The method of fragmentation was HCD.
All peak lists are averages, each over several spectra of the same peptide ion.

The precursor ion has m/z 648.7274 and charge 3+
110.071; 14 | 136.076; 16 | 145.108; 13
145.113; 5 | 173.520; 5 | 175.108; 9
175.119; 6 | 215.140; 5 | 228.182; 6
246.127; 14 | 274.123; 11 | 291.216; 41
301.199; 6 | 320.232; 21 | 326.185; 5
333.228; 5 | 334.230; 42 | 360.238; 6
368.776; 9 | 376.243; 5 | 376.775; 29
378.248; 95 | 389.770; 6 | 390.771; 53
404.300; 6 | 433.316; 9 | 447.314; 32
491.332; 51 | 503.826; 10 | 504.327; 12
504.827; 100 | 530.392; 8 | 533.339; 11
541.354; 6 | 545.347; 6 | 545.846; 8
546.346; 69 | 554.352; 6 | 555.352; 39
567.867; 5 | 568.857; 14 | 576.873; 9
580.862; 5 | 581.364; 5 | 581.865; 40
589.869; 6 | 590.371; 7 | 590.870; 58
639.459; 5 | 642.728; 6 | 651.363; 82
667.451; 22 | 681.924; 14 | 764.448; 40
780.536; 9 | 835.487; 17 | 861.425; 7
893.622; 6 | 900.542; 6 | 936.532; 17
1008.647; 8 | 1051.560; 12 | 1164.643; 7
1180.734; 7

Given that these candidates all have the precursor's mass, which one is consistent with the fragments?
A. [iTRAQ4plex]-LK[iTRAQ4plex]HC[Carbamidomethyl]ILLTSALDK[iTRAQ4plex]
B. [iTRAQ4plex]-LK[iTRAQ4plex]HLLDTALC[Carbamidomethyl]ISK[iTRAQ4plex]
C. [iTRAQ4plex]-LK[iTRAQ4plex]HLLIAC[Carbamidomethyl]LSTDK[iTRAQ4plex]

Answer: B
Matched fragment ions of the b and y series: 5 for A, 22 for B and 10 for C.

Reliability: very high
Ions assigned: 291.22 (y(1)); 378.25 (y(2)); 491.33 (y(3)); 651.36 (y(4)); 326.19 (y(4) 2+); 764.45 (y(5)); 835.49 (y(6)); 936.53 (y(7)); 1051.56 (y(8)); 1164.64 (y(9)); 530.39 (b(2)); 667.45 (b(3)); 334.23 (b(3) 2+); 780.54 (b(4)); 390.77 (b(4) 2+); 893.62 (b(5)); 447.31 (b(5) 2+); 1008.65 (b(6)); 504.83 (b(6) 2+); 555.35 (b(7) 2+); 1180.73 (b(8)); 590.87 (b(8) 2+); 360.24 (y(2)-H2O); 546.35 (b(7)-H2O 2+); 581.87 (b(8)-H2O 2+); 639.46 (a(3)); 642.73 (precursor-H2O 3+); 246.13 (int. LC[Carbamidomethyl]-CO); 274.12 (int. LC[Carbamidomethyl]); 110.07 (imm. H); 145.11 (tag ion)